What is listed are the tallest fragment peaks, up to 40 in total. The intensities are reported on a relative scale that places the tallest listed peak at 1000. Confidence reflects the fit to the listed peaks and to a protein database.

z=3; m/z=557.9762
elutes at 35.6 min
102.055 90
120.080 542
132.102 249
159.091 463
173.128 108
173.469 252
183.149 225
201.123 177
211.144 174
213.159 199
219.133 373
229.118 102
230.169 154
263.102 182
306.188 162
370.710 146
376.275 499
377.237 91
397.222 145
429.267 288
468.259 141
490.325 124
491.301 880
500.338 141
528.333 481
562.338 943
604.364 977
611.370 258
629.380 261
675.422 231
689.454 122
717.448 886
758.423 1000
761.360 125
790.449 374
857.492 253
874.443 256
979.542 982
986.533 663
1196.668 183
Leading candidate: [TMT6plex]-AAGVTEVEPIWASL (almost certain)
Mods: a TMT 6/10/11-plex tag on the N-terminus
Molecular formula: C74[13C]4H123N16[15N]O23
Monoisotopic mass: 1670.9082 Da
Error: -0.9 ppm
Explained intensity: 38%
Backbone bonds with an ion: 9 of 13
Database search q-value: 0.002
Protein: Large ribosomal subunit protein P1 (CTHT_0063710, G0SEG9)
Residues: 33-46
Species: Chaetomium thermophilum
Precursor neutral mass: 1670.907 Da
Termini: one end was not made by the enzyme
Peak labels: y1+ (132.102); y2+ (219.133); b3+ (429.267); b4+ (528.333); b5+ (629.380); b6+ (758.423); b7+ (857.492); b8+ (986.533); b10+ (1196.668); y2-H2O+ (201.123); b5-H2O+ (611.370); a4+ (500.338); internal PIW (397.222); internal PIWA (468.259); E immonium (102.055); W immonium (159.091); tag ion (230.169)

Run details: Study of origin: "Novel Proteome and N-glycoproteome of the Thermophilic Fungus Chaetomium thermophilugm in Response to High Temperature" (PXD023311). Origin (species): Thermochaetoides thermophila. Sample details: strain: CGMCC 3.17990; material: mycelium; medium: CCM medium; time: 3 days growth; temperature: 30, 50 and 55 °C mixed in one TMT set; fraction: 16. The protein sample was treated with trypsin for digestion. Setup: Q Exactive Plus, HCD.